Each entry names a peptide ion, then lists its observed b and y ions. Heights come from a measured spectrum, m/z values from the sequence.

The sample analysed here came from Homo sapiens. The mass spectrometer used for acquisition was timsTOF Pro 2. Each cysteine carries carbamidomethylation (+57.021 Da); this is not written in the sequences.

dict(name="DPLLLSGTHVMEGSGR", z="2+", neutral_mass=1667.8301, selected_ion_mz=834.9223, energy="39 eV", ms2=[(213.087,1.00,"b2"),(232.140,0.88,"y2"),(326.171,0.94,"b3"),(376.194,0.47,"y4"),(439.255,0.56,"b4"),(505.237,0.52,"y5"),(552.339,0.52,"b5"),(636.277,0.32,"y6"),(639.371,0.54,"b6"),(696.393,0.34,"b7"),(735.345,0.59,"y7"),(797.440,0.43,"b8"),(872.404,0.34,"y8"),(973.452,0.07,"y9"),(1030.474,0.58,"y10"),(1033.568,0.17,"b10"),(1117.505,0.50,"y11"),(1230.590,0.38,"y12"),(1293.651,0.36,"b12"),(1343.674,0.33,"y13")])

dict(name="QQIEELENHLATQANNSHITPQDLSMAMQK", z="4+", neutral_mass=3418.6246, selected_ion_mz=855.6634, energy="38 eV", ms2=[(370.208,1.00,"b3"),(406.212,0.55,"y3"),(477.249,0.39,"y4"),(608.289,0.63,"y5"),(617.807,0.93,"b10++"),(628.294,0.51,"b5"),(695.321,0.43,"y6"),(741.378,0.53,"b6"),(793.887,0.82,"y14++"),(803.397,0.85,"b14++"),(808.406,0.48,"y7"),(850.908,0.76,"y15++"),(860.418,0.61,"b15++"),(870.420,0.55,"b7"),(907.930,0.75,"y16++"),(923.432,0.33,"y8"),(943.448,0.95,"y17++"),(1058.001,0.68,"y19++"),(1093.520,0.81,"y20++"),(1136.551,0.82,"b20++"),(1148.544,0.25,"y10"),(1150.062,0.30,"y21++"),(1218.592,0.21,"y22++"),(1249.592,0.46,"y11")])

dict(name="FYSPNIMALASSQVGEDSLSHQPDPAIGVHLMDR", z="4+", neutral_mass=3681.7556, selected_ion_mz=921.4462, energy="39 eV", ms2=[(311.139,1.00,"b2"),(398.171,0.56,"b3"),(421.186,0.41,"y3"),(506.274,0.66,"y9++"),(534.270,0.48,"y4"),(609.267,0.48,"b5"),(660.840,0.53,"y12++"),(671.329,0.41,"y5"),(722.351,0.32,"b6"),(793.399,0.45,"y14++"),(827.419,0.17,"y7"),(853.391,0.89,"b7"),(924.428,0.32,"b8"),(940.503,0.47,"y8"),(994.486,0.53,"y18++"),(1087.518,0.35,"y20++"),(1108.593,0.41,"y10"),(1201.082,0.34,"y22++"),(1230.579,0.41,"b23++"),(1244.598,0.48,"y23++"),(1320.673,0.46,"y12"),(1323.632,0.49,"y25++"),(1415.693,0.38,"y27++")])

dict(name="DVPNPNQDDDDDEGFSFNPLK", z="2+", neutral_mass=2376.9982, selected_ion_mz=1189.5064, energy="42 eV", ms2=[(426.198,1.00,"b4"),(471.293,0.74,"y4"),(618.361,0.79,"y5"),(637.294,0.55,"b6"),(705.393,0.68,"y6"),(765.353,0.74,"b7"),(1225.460,0.79,"b11")])

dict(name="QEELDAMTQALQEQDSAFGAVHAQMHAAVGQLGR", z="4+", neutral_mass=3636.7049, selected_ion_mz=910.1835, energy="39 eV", ms2=[(258.108,0.28,"b2"),(387.151,0.72,"b3"),(454.757,0.74,"y9++"),(473.283,0.80,"y4"),(615.262,0.74,"b5"),(686.299,0.65,"b6"),(700.410,0.45,"y7"),(771.447,0.12,"y8"),(773.407,0.66,"y15++"),(817.340,0.27,"b7"),(875.452,0.44,"y17++"),(908.506,0.62,"y9"),(910.970,0.74,"y18++"),(954.487,0.32,"y19++"),(1012.000,1.00,"y20++"),(1039.547,0.28,"y10"),(1046.446,0.65,"b9"),(1076.029,0.59,"y21++"),(1117.483,0.33,"b10"),(1140.551,0.81,"y22++"),(1200.542,0.44,"b22++"),(1204.580,0.67,"y23++"),(1230.567,0.20,"b11"),(1261.122,0.35,"y24++"),(1360.670,0.82,"y26++")])

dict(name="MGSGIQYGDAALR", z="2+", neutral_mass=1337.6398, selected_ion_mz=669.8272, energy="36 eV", ms2=[(276.101,0.45,"b3"),(333.123,0.37,"b4"),(359.240,0.38,"y3"),(430.277,0.46,"y4"),(446.207,0.29,"b5"),(545.304,0.21,"y5"),(574.265,0.15,"b6"),(602.326,0.53,"y6"),(737.329,0.17,"b7"),(765.389,0.67,"y7"),(893.448,1.00,"y8"),(1006.532,0.27,"y9"),(1051.451,0.10,"b11"),(1063.553,0.09,"y10"),(1150.585,0.31,"y11"),(1164.535,0.04,"b12"),(1207.607,0.26,"y12")])

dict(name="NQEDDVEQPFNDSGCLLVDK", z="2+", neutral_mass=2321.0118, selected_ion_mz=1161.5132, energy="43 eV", ms2=[(262.140,0.97,"y2"),(361.208,0.99,"y3"),(372.151,0.97,"b3"),(587.376,0.90,"y5"),(602.205,1.00,"b5"),(701.274,0.46,"b6"),(830.316,0.65,"b7"),(891.460,0.51,"y8"),(958.375,0.94,"b8"),(1120.530,0.84,"y10"),(1364.651,0.78,"y12"),(1492.710,0.15,"y13")])

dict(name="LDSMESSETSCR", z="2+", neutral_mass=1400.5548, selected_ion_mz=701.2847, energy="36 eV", ms2=[(316.150,0.99,"b3"),(422.182,0.44,"y3"),(523.229,0.52,"y4"),(576.233,0.55,"b5"),(652.272,0.38,"y5"),(739.304,0.39,"y6"),(826.336,1.00,"y7"),(879.340,0.33,"b8"),(955.379,0.48,"y8"),(1086.419,0.39,"y9"),(1173.451,0.15,"y10"),(1288.478,0.06,"y11")])

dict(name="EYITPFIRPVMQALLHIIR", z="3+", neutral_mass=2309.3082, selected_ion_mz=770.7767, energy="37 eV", ms2=[(293.113,0.41,"b2"),(401.287,0.23,"y3"),(406.197,0.26,"b3"),(482.309,0.36,"y8++"),(507.245,0.16,"b4"),(538.346,0.42,"y4"),(651.430,0.34,"y5"),(723.940,0.63,"y12++"),(764.514,0.31,"y6"),(780.482,0.47,"y13++"),(835.551,0.37,"y7"),(902.543,1.00,"y15++"),(953.066,0.52,"y16++"),(963.610,0.27,"y8"),(1009.608,0.15,"y17++"),(1012.064,0.41,"b17++"),(1091.140,0.23,"y18++")])

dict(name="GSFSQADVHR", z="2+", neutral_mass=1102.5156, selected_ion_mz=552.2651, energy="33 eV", ms2=[(379.161,1.00,"b4"),(411.246,0.62,"y3"),(597.310,0.45,"y5"),(725.369,0.61,"y6"),(812.401,0.30,"y7")])